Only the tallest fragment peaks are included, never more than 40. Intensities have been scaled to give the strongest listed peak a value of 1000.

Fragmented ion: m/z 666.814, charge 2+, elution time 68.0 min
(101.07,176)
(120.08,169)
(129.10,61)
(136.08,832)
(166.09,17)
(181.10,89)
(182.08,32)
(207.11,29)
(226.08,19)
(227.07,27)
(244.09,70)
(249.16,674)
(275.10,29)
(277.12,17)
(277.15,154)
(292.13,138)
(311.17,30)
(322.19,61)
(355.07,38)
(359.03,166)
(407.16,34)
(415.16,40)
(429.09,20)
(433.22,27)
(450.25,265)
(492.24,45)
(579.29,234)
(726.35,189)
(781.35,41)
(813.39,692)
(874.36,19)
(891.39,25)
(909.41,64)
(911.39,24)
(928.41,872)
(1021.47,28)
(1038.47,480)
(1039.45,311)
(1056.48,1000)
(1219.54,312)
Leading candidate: IYQDSFEQRF [99%]
PTMs: none
Intensity explained: 89%
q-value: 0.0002
From protein: Cullin-4B (CUL4B, Q13620)
Position in protein: 380-389
Neutral mass: 1331.613 Da
Fragment ions: 101.07 [Imm-Q], 120.08 [Imm-F], 136.08 [Imm-Y], 166.09 [y1+], 244.09 [int(QD)], 249.16 [a2+], 277.15 [b2+], 292.13 [int(YQ)], 322.19 [y2+], 407.16 [int(YQD)], 433.22 [y3-NH3+], 450.25 [y3+], 579.29 [y4+], 726.35 [y5+], 813.39 [y6+], 911.39 [y7-NH3+], 928.41 [y7+], 1038.47 [y8-H2O+], 1039.45 [y8-NH3+], 1056.48 [y8+], 1219.54 [y9+]

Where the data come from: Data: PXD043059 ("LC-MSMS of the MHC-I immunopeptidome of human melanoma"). Sample: Homo sapiens. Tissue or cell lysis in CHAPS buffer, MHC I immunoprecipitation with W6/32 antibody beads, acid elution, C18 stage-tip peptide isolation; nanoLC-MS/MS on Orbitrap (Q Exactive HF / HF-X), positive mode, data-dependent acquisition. Conditions of this sample: extract: MHC class I immunoprecipitated peptides. The peptides went into the measurement without being digested by a protease.